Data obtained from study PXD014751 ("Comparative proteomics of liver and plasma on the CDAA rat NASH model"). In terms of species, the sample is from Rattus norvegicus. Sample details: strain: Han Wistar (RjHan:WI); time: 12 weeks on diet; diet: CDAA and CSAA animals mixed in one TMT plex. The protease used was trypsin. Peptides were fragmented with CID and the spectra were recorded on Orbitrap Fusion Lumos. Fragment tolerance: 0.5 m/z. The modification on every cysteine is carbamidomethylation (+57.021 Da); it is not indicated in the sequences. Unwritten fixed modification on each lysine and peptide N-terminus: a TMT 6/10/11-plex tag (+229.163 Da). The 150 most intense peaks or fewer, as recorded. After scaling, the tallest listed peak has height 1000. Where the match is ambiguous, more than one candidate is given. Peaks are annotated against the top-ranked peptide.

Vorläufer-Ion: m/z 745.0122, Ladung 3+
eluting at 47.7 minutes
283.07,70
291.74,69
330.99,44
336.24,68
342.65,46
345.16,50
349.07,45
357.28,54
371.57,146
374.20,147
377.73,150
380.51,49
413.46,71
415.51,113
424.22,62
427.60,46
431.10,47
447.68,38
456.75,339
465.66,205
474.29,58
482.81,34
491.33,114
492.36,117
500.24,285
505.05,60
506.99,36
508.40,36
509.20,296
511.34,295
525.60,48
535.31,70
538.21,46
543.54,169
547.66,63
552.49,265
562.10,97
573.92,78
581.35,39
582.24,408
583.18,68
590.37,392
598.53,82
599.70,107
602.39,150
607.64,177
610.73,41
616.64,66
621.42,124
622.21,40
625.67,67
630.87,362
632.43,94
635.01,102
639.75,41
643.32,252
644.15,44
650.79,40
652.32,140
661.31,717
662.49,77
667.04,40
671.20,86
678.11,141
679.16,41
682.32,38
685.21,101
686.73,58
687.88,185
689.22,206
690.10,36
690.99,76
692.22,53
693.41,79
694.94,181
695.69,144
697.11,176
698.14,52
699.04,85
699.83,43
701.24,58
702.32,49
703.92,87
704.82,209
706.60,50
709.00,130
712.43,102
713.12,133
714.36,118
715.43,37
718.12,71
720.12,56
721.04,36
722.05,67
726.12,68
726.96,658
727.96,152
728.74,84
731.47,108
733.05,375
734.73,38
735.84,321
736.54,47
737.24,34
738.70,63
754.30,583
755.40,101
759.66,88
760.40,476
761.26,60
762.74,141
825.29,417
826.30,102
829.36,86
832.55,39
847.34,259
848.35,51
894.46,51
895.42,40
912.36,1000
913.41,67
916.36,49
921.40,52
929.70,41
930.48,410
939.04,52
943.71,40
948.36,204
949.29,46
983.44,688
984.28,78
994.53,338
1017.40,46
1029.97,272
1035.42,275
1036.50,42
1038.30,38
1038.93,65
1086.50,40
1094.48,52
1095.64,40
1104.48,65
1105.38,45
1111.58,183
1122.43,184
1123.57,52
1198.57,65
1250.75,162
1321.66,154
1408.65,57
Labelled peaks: 374.20 = y3 +QAR; 511.34 = y4 +H; 582.24 = y5 +A; 754.30 = y7 +GD; 377.73 = y7++; 825.29 = y8 +A; 912.36 = y9 +S; 456.75 = y9++; 983.44 = y10 +A; 492.36 = y10++; 1111.58 = y11 +Q; 1198.57 = y12 +S; 599.70 = y12++; 643.32 = y13++ +S; 345.16 = b1 +D; 602.39 = b3 +EQ; 689.22 = b4 +S; 760.40 = b5 +A; 847.34 = b6 +S; 948.36 = b7 +T; 1035.42 = b8 +S; 1122.43 = b9 +S; 1321.66 = b11 +QA; 661.31 = b11++; 1408.65 = b12 +S; 704.82 = b12++; 930.48 = b17++; 994.53 = b18++ +Q; 1029.97 = b19++ +A; 671.20 = b4-H2O; 829.36 = b6-H2O; 1017.40 = b8-H2O; 1104.48 = b9-H2O; 652.32 = b11-H2O++; 731.47 = b13-H2O++; 583.18 = y5 isotope; 690.10 = b4 isotope; 755.40 = y7 isotope; 761.26 = b5 isotope; 848.35 = b6 isotope; 913.41 = y9 isotope; 949.29 = b7 isotope; 984.28 = y10 isotope; 1036.50 = b8 isotope; 1105.38 = b9-H2O isotope; 1123.57 = b9 isotope
Top hit: DEQSASTSSQASAGDAHQAR
Confidence in the match: 99%
Modifications: only the fixed ones | Share of listed intensity explained: 49% | Backbone bonds with an ion: 17 of 19 | Precursor neutral mass: 2232.015 Da | Residues the ladder does not order: E2-Q3, G14-D15